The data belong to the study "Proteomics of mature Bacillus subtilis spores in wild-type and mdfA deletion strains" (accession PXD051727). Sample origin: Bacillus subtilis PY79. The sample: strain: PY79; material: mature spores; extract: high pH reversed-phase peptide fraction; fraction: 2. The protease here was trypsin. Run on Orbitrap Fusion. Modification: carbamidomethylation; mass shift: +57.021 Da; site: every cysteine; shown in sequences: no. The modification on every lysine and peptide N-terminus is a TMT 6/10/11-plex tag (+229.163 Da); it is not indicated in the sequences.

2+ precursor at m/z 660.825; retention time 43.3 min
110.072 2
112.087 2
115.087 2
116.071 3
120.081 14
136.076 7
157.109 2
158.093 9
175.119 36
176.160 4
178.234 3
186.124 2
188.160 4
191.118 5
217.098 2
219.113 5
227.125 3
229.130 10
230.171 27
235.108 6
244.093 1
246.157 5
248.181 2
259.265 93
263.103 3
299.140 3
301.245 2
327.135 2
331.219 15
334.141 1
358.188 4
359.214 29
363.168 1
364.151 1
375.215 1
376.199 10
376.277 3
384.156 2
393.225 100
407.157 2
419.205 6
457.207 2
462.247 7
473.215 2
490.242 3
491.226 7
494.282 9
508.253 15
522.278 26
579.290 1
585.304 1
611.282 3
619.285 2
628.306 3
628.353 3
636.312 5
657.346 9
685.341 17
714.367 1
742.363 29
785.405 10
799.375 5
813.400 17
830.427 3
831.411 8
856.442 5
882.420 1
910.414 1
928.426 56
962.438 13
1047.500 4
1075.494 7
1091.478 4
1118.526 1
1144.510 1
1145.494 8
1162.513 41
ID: EYYGAN(+0.98)FAR
Match confidence: very strong
Elemental formula: C58[13C]4H86N13[15N]O18 | Monoisotopic mass: 1319.6349 Da | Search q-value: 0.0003 | Protein's organism: Bacillus subtilis
Interpreted peaks:
| m/z | ion |
|---|---|
| 112.087 | imm R-NH3 |
| 120.081 | imm F |
| 136.076 | imm Y |
| 157.109 | y1-H2O |
| 158.093 | y1-NH3 |
| 175.119 | y1 |
| 191.118 | FA-CO internal |
| 219.113 | FA internal |
| 229.130 | y2-NH3 |
| 230.171 | cleaved tag |
| 235.108 | N(+0.98)F-CO internal |
| 244.093 | GAN(+0.98) internal |
| 246.157 | y2 |
| 263.103 | N(+0.98)F internal |
| 299.140 | YY-CO internal |
| 327.135 | YY internal |
| 331.219 | a1 |
| 334.141 | AN(+0.98)F internal |
| 359.214 | b1 |
| 375.215 | y3-H2O |
| 376.199 | y3-NH3 |
| 384.156 | YYG internal |
| 393.225 | y3 |
| 407.157 | YGAN(+0.98) internal |
| 490.242 | y4-H2O |
| 491.226 | y4-NH3 |
| 494.282 | a2 |
| 508.253 | y4 |
| 522.278 | b2 |
| 579.290 | y5 |
| 619.285 | y6-NH3 |
| 636.312 | y6 |
| 657.346 | a3 |
| 685.341 | b3 |
| 714.367 | a4 |
| 742.363 | b4 |
| 785.405 | a5 |
| 799.375 | y7 |
| 813.400 | b5 |
| 910.414 | b6-H2O |
| 928.426 | b6 |
| 962.438 | y8 |
| 1047.500 | a7 |
| 1075.494 | b7 |